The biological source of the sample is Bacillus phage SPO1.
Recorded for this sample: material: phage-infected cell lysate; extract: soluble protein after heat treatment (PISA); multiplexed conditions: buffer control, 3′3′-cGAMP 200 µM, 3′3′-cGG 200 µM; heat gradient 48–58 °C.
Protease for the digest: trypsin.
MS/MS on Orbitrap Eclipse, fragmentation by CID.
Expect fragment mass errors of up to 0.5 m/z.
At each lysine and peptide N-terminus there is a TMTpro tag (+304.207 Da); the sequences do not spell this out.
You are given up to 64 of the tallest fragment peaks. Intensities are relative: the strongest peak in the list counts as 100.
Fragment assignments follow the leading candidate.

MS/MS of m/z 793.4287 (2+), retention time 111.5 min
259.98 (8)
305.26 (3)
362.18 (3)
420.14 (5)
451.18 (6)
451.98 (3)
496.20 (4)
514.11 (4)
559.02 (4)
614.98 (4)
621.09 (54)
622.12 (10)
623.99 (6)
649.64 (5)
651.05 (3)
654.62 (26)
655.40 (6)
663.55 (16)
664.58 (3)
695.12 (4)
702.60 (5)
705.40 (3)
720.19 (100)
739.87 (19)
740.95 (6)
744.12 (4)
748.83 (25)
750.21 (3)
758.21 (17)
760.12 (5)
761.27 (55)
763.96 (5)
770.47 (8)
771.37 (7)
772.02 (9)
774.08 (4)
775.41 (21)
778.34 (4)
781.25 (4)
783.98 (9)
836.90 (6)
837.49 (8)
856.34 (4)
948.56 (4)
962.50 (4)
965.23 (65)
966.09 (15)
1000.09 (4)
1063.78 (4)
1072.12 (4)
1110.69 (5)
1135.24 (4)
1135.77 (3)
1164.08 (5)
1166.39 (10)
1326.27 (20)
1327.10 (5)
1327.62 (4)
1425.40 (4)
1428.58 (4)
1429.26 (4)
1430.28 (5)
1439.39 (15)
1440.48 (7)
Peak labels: 259.98 (y_2 +IQ), 621.09 (y_5 +PTY), 623.99 (b_3 +GVY), 837.49 (b_5 +NV), 965.23 (b_6 +Q), 1326.27 (b_9 +PTY), 1439.39 (b_10 +I), 720.19 (b_4-H2O), 783.98 (precursor-H2O²⁺), 622.12 (y_5+i), 966.09 (b_6+i), 1327.10 (b_9+i), 1440.48 (b_10+i)
Rank 1: GVYNVQPTYIQ
Certainty: very likely
Modified residues: only the fixed ones; Chemical formula: C67[13C]7H113N15[15N]2O21; Precursor mass error: -2.8 ppm; Share of listed intensity explained: 46%; Bond coverage: 5 of 10; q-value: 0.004; Protein's organism: Bacillus phage; Specificity: one end was not made by the enzyme; Order taken from the database: G1-Y3, N4-V5, P7-Y9